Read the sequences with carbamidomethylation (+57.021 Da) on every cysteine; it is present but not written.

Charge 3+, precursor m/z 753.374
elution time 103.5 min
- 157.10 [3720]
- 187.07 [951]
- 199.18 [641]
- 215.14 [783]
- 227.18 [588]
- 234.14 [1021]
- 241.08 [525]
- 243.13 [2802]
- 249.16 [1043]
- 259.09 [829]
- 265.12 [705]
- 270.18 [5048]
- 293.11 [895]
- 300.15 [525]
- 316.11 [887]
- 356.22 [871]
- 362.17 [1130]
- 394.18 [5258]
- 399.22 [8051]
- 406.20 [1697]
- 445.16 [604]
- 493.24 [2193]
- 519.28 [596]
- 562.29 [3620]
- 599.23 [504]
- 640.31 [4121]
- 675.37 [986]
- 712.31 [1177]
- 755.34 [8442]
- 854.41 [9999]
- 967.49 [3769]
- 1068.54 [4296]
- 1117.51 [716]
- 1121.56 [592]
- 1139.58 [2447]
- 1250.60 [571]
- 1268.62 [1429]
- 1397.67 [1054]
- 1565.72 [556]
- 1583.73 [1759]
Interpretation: [Carbamyl]-IIEYIGEEEATLVDFVCSK
Certainty: probable
Molecular formula: C100H156N22O35S
Bonds covered: 16 of 18
From protein: RNA-binding protein 25 (RBM25, P49756)
Location: 779-797
Organism: Homo sapiens
Neutral mass: 2257.100 Da
Order not shown by the fragments: G6-E7, S18-K19
Peak assignments: 157.10 b1, 187.07 int. GE, 215.14 int. TL, 234.14 y2, 241.08 int. EE-H2O, 243.13 int. IE, 259.09 int. EE, 265.12 int. EY-CO, 270.18 b2, 293.11 int. EY, 300.15 int. IGE, 316.11 int. GEE, 362.17 int. VDF, 394.18 y3, 399.22 b3, 406.20 int. IEY, 445.16 int. GEEE, 493.24 y4, 519.28 int. IEYI, 562.29 b4, 640.31 y5, 675.37 b5, 755.34 y6, 854.41 y7, 967.49 y8, 1068.54 y9, 1121.56 y10-H2O, 1139.58 y10, 1250.60 y11-H2O, 1268.62 y11, 1397.67 y12, 1565.72 y14-H2O, 1583.73 y14

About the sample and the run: In terms of species, the sample is from Homo sapiens. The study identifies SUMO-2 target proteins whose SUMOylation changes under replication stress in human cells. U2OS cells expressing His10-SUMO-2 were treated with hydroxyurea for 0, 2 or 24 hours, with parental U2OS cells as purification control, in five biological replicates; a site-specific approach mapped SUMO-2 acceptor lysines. Sample details: strain: U2OS; treatment: hydroxyurea; time: 2 h; extract: His10-SUMO-2 conjugate purification (denaturing). The protein sample was treated with trypsin for digestion. The technique used to fragment the peptides was HCD.